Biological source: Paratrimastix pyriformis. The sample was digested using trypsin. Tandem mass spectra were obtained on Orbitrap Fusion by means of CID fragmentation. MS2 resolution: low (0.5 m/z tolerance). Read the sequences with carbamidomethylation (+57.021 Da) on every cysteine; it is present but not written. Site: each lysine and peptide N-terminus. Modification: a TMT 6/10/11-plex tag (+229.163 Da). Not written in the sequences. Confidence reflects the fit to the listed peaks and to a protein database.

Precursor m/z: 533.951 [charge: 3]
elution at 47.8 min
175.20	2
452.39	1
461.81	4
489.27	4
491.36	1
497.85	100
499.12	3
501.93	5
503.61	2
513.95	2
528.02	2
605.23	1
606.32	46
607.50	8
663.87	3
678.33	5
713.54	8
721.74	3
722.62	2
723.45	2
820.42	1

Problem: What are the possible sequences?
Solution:
  NFDCRPGHIVR [secure, 99%]

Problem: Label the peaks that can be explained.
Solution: 175.20: y1+, 461.81: b5++, 491.36: b2+, 497.85: y8++, 528.02: parent-H2O+++, 606.32: b3+, 663.87: b9++, 678.33: y6+, 713.54: b10++

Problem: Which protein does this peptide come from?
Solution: S-adenosylmethionine synthase (PAPYR_3833, A0ABQ8UNS9), residues 345 to 355.

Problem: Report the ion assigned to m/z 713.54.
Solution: It is b10++ at m/z 713.54: the first 10 residues (NFDCRPGHIV), charge 2+.

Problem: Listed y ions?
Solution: y1, y6 and y8.